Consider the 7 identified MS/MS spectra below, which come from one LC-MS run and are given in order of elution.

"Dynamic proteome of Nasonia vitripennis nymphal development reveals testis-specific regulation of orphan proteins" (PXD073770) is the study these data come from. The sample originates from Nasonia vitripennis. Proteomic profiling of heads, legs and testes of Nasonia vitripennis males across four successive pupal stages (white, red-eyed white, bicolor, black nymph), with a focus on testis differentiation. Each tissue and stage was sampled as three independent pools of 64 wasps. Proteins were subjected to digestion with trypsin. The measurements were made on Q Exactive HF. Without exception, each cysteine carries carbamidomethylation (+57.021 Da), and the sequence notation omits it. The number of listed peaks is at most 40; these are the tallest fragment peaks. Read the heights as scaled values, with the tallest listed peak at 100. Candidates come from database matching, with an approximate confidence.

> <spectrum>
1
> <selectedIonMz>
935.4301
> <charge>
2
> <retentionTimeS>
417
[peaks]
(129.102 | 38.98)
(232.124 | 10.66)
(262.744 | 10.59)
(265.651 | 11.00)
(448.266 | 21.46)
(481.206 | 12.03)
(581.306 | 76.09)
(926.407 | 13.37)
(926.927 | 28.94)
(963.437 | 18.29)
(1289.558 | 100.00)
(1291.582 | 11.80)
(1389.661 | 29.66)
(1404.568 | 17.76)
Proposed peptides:
  SIKHDPNDRNPDCSSK, 0.90
PTMs: only the fixed ones | Theoretical neutral mass: 1868.8435 Da | Stretches of unproven order: S1-H4, P6-D8, R9-D12, C13-K16
Peak labels:
mz,ion
1289.558,y11
581.306,b5
129.102,y1-H2O
1389.661,b12
926.927,p-NH3^2
448.266,b4-H2O
963.437,y8
1404.568,y12
926.407,p-H2O^2
481.206,y4

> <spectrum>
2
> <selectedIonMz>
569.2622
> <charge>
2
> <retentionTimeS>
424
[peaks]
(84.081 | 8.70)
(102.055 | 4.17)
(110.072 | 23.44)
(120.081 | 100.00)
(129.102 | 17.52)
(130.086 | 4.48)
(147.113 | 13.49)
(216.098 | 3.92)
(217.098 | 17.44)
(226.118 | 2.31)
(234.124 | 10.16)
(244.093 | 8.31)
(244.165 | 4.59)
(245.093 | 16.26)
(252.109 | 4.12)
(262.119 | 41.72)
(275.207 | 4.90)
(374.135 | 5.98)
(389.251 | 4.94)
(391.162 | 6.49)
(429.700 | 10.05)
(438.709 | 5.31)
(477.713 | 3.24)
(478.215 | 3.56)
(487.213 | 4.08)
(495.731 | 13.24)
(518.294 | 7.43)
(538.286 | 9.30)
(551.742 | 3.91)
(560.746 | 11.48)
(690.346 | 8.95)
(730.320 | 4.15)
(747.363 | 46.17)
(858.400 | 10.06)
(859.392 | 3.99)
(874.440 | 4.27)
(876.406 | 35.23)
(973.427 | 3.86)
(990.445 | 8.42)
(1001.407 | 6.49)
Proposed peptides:
  FNEGGDENKK, 0.99
PTMs: none | Theoretical neutral mass: 1136.5098 Da | Source protein: ATP synthase subunit alpha (100118763, A0A7M6UW39) | Stretches of unproven order: G5-D6
Peak labels:
mz,ion
120.081,imm(F)
747.363,y7
262.119,b2
876.406,y8
129.102,y1-H2O
245.093,b2-NH3
147.113,y1
495.731,y9^2
560.746,p-NH3^2
234.124,a2
858.400,y8-H2O
429.700,y8-H2O^2
690.346,y6
84.081,imm(K-NH3)
990.445,y9
244.093,int. NE
518.294,y4
391.162,b3
374.135,b3-NH3
438.709,y8^2
389.251,y3
275.207,y2
130.086,y1-NH3
102.055,imm(E)
487.213,int. DENK
216.098,int. NE-CO
973.427,y9-NH3

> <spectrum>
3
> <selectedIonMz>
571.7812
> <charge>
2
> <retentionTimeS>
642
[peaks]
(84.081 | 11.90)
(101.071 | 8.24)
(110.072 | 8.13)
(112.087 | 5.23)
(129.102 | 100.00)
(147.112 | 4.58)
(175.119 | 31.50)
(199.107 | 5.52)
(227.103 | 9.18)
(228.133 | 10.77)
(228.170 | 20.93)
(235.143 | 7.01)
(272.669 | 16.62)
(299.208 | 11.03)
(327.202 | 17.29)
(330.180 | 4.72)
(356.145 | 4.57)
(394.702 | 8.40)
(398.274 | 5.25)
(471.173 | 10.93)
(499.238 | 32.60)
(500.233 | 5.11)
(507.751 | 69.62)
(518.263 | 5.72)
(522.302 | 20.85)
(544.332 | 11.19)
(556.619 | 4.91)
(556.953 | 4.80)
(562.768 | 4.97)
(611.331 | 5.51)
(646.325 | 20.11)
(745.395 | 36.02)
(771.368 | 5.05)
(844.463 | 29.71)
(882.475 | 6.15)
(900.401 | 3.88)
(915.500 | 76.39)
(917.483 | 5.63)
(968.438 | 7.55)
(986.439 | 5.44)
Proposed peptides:
  GAPEEDNVRR, 0.99
PTMs: none | Theoretical neutral mass: 1141.5476 Da | Stretches of unproven order: G1-A2, P3-E4, N7-R9
Peak labels:
mz,ion
507.751,y8^2
499.238,y8-NH3^2
175.119,y1
544.332,y4
471.173,int. PEED
394.702,y6^2
101.071,a2
968.438,b9
112.087,imm(R-NH3)
771.368,y6-NH3
562.768,p-H2O^2
330.180,y5^2
356.145,int. PEE
900.401,y7-NH3
Likely also present: VKAVVQQSQR [z=2] - b2 228.170, b3 299.208, b4 398.274, y4 518.263, y5 646.325, y6 745.395, y7 844.463, y8 915.500

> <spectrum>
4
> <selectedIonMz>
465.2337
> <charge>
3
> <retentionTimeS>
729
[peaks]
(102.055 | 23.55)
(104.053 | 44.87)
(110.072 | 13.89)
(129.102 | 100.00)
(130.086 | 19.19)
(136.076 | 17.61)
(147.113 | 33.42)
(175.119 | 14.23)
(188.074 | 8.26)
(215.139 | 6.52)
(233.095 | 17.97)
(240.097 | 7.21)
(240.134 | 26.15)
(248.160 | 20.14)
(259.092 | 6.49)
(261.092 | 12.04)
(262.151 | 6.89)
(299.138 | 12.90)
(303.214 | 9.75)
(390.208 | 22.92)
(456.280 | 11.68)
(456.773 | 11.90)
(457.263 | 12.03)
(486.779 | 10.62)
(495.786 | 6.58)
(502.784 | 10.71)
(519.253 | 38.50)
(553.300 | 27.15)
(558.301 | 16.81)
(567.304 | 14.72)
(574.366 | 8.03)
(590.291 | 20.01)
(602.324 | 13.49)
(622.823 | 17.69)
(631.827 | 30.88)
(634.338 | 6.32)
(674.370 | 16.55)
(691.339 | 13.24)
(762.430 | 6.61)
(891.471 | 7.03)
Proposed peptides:
  MEELEKEKETK, 0.99
PTMs: none | Theoretical neutral mass: 1392.6806 Da | Stretches of unproven order: E7-E9
Peak labels:
mz,ion
129.102,y1-H2O
104.053,imm(M)
147.113,y1
631.827,y10^2
102.055,imm(E)
248.160,y2
130.086,y1-NH3
233.095,a2
622.823,y10-H2O^2
558.301,y9-H2O^2
567.304,y9^2
261.092,b2
502.784,y8^2
891.471,y7
762.430,y6
634.338,y5
Likely also present: IKEEAETAEQSR [z=3] - y1 175.119, y2 262.151, y3 390.208, y4 519.253, y5 590.291, y6 691.339

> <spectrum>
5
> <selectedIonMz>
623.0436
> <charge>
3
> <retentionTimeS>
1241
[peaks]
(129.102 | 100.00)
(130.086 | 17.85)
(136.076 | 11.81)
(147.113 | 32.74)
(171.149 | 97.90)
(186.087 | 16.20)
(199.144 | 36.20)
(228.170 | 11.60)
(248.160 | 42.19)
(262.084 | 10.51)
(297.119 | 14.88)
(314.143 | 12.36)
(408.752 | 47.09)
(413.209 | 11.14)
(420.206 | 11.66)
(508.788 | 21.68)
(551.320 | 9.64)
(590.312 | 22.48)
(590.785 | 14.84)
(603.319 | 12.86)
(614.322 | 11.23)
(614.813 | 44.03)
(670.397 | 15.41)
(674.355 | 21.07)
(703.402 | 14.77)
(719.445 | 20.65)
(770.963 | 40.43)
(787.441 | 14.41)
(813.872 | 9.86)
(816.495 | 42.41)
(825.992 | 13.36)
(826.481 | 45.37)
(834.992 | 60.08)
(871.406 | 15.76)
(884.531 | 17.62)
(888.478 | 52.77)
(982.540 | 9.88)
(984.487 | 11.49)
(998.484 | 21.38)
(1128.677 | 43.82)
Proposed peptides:
  VVQGQVKPSKPPVFTKK, 0.90
PTMs: none | Theoretical neutral mass: 1866.1091 Da | Stretches of unproven order: G4-K7, P8-K10, P12-K16
Peak labels:
mz,ion
129.102,y1-H2O
171.149,a2
834.992,y15^2
408.752,y7^2
826.481,y15-NH3^2
1128.677,y10
816.495,y7
770.963,y14^2
199.144,b2
147.113,y1
719.445,y6
130.086,y1-NH3
884.531,y16^2
186.087,int. QG
825.992,y15-H2O^2
314.143,int. QGQ
228.170,int. VK

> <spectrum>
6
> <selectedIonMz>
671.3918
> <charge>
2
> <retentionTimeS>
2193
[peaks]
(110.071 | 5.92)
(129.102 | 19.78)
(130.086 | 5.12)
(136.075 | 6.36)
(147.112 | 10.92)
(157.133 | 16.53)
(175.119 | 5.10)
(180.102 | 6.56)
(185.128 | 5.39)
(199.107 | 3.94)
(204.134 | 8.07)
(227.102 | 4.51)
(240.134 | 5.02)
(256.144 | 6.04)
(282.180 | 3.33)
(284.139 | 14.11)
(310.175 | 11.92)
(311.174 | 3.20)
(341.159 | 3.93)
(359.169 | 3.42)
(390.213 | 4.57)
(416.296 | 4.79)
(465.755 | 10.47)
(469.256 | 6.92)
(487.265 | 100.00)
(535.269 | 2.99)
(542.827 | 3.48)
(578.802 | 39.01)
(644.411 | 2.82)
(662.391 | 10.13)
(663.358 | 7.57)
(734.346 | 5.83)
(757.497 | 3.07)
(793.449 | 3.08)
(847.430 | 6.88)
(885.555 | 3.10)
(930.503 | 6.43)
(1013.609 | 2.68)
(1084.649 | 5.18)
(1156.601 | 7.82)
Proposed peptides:
  EKAQQLLDKLR, 0.90
PTMs: none | Theoretical neutral mass: 1340.7776 Da | Stretches of unproven order: E1-K2, L7-D8, K9-L10
Peak labels:
mz,ion
662.391,p-H2O^2
1084.649,y9
175.119,y1
240.134,b2-H2O
416.296,y3
542.827,y9^2
311.174,b3-H2O
885.555,y7
793.449,b7-H2O
757.497,y6
644.411,y5
1013.609,y8

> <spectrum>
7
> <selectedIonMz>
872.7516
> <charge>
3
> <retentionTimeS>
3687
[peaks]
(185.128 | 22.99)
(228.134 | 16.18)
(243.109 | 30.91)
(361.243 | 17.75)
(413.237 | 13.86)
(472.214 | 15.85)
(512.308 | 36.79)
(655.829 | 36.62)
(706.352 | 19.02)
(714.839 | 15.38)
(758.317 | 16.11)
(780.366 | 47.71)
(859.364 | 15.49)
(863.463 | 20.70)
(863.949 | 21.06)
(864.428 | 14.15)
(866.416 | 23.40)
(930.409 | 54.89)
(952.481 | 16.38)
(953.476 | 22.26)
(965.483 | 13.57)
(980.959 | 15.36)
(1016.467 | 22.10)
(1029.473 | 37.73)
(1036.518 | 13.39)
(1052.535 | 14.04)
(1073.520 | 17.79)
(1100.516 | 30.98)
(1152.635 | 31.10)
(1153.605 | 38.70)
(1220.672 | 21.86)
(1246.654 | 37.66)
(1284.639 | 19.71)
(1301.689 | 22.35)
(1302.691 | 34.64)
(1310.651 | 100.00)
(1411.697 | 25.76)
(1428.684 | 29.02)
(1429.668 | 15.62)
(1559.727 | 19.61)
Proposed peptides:
  GANQTLATEDGFTPLAVAM[+15.9949]QQGHDK, 0.90
PTMs: oxidation on M19 | Theoretical neutral mass: 2615.2286 Da | Stretches of unproven order: G1-N3, Q4-T5, T8-F12, P14-L15, M19-K25
Peak labels:
mz,ion
1310.651,y12
930.409,y8
1029.473,y9
1246.654,y12-CH4SO
655.829,y12^2
1100.516,y10
243.109,b3
1411.697,y13
866.416,y8-CH4SO
1016.467,y19^2
706.352,y13^2
472.214,b5
859.364,y7
980.959,y18^2
965.483,y9-CH4SO
1036.518,y10-CH4SO